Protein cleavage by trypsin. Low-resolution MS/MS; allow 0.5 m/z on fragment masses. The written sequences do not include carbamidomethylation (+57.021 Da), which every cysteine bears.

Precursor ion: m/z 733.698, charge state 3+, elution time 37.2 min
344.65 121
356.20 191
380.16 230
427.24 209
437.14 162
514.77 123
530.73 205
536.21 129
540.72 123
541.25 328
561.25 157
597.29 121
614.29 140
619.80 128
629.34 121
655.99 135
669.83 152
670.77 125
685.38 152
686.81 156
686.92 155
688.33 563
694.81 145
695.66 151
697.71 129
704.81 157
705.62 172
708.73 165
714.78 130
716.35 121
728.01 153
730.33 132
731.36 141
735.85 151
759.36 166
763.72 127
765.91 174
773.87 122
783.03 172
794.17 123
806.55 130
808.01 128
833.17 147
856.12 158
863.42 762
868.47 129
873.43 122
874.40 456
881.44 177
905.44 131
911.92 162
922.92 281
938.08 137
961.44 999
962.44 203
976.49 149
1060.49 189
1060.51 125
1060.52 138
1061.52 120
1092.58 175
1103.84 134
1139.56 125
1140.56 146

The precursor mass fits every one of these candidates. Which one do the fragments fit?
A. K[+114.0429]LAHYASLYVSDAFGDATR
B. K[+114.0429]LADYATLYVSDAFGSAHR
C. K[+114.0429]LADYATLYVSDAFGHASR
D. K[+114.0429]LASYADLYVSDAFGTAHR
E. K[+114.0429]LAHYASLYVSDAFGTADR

Option: D; peptide: K[+114.0429]LASYADLYVSDAFGTAHR.

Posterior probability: 99%
Marked peaks: 356.20 is b2, 427.24 is b3, 530.73 is y10^2, 541.25 is y5, 619.80 is b10^2, 688.33 is y6, 728.01 is prec-H2O^3, 730.33 is b6-H2O, 731.36 is b6-NH3, 759.36 is y7, 863.42 is b7, 874.40 is y8, 922.92 is y17^2, 961.44 is y9, 962.44 is y9 iso1, 976.49 is b8, 1060.49 is y10, 1139.56 is b9